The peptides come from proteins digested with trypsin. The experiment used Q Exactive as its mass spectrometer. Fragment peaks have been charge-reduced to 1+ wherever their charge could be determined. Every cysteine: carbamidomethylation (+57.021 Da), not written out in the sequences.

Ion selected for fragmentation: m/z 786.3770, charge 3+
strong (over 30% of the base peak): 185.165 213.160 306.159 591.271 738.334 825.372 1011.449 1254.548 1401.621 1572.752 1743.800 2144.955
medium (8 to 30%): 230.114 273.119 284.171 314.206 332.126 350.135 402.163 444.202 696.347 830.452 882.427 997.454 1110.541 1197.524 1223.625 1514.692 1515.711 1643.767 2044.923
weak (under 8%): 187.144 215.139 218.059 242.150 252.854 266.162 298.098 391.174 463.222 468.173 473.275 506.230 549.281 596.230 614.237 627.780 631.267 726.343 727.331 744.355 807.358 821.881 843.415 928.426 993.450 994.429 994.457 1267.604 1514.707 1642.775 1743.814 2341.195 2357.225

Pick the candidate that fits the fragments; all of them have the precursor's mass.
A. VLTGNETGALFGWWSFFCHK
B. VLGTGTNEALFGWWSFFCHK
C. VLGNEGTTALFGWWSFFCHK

A - VLTGNETGALFGWWSFFCHK. b and y ions matched in the spectrum: 19 for A, 15 for B and 15 for C.

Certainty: firm, 99%
Peak labels: 185.165 a2 | 187.144 int LT-CO | 213.160 b2 | 215.139 int LT | 230.114 int TGA | 242.150 int GAL | 266.162 y2-H2O | 273.119 int TGN | 284.171 y2 | 298.098 int CH | 314.206 b3 | 391.174 int FGW | 402.163 int TGNE | 444.202 y3 | 506.230 y7²⁺ | 591.271 y4 | 627.780 y9²⁺ | 738.334 y5 | 807.358 y6-H2O | 821.881 y13²⁺ | 825.372 y6 | 843.415 b9 | 928.426 y15-NH3²⁺ | 993.450 y7-H2O | 994.429 y7-NH3 | 1011.449 y7 | 1197.524 y8 | 1254.548 y9 | 1401.621 y10 | 1514.707 y11 | 1515.711 b14-NH3 | 1642.775 y13 | 1743.814 y14 | 2144.955 y18